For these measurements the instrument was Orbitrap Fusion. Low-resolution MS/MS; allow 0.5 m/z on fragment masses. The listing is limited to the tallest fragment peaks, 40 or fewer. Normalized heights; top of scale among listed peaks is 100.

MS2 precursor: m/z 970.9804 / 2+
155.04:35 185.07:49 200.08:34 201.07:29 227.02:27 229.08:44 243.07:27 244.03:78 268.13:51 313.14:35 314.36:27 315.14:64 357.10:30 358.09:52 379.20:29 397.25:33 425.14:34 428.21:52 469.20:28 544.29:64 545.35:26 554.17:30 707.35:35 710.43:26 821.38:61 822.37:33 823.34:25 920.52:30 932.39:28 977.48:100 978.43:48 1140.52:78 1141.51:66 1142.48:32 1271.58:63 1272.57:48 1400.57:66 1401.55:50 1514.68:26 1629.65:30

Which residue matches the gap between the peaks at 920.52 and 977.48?
Observed difference: 56.96. Matching residue: glycine (G). Residue mass: 57.02.

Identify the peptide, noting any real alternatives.
IAQDLEMYGVNYFEIK[+8.0142] (firm)

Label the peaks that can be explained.
y1 (155.04); b2 (185.07); y2 (268.13); b3 (313.14); y3-H2O (379.20); y3 (397.25); b4 (428.21); y4 (544.29); y4 13C (545.35); y5 (707.35); y6 (821.38); y6 13C (822.37); y7 (920.52); y8 (977.48); y8 13C (978.43); y9 (1140.52); y9 13C (1141.51); y10 (1271.58); y10 13C (1272.57); y11 (1400.57); y11 13C (1401.55)

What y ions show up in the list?
y1, y2, y3, y4, y5, y6, y7, y8, y9, y10 and y11.